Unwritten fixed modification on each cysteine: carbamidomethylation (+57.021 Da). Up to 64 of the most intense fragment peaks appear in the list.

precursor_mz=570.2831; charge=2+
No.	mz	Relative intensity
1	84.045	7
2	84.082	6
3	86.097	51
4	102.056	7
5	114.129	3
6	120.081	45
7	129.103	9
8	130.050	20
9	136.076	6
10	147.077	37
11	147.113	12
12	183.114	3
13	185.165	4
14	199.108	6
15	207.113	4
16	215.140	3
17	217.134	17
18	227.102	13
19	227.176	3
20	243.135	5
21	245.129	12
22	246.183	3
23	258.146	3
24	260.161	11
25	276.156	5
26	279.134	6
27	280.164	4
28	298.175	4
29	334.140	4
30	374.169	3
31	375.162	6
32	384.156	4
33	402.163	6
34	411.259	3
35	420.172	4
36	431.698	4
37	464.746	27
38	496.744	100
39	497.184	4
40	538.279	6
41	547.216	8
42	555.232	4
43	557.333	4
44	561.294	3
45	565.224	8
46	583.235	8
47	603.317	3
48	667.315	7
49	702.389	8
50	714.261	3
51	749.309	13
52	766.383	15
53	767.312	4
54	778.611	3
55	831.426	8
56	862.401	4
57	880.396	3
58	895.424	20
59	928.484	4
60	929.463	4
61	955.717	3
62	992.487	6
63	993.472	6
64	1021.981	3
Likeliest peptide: FPEVM(+15.99)MLEK (low, 50%); FPEVMM(+15.99)LEK (low, 40%)
The peaks do not settle the modification site.
Source protein: Low-affinity Fe(2+) transport protein (FET4, P40988)
Location: 544-552
Ions assigned (first sequence): E-H2O immonium at 84.045 | K-NH3 immonium at 84.082 | L/I immonium at 86.097 | E immonium at 102.056 | F immonium at 120.081 | y1-H2O at 129.103 | y1 at 147.113 | int(PE-CO) at 199.108 | int(LE-CO) at 215.140 | a2 at 217.134 | int(PE) at 227.102 | int(LE) at 243.135 | b2 at 245.129 | y2-H2O at 258.146 | y2 at 276.156 | b3 at 374.169 | y8-CH4SO++ at 464.746 | y8++ at 496.744 | precursor-CH4SO++ at 538.279 | y5-CH4SO at 603.317 | y5 at 667.315 | y6-CH4SO at 702.389 | y6 at 766.383 | y7-CH4SO at 831.426 | y7 at 895.424 | y8-CH4SO at 928.484 | y8 at 992.487

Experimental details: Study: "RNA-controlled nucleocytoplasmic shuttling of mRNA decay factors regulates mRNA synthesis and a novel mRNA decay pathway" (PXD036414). Material from Saccharomyces cerevisiae was analysed. Recorded for this sample: treatment: anti-FLAG pull-down (bait Xrn1-FLAG); extract: SDS-PAGE in-gel tryptic digest. The protein sample was treated with trypsin for digestion. Acquisition: HCD on Q Exactive.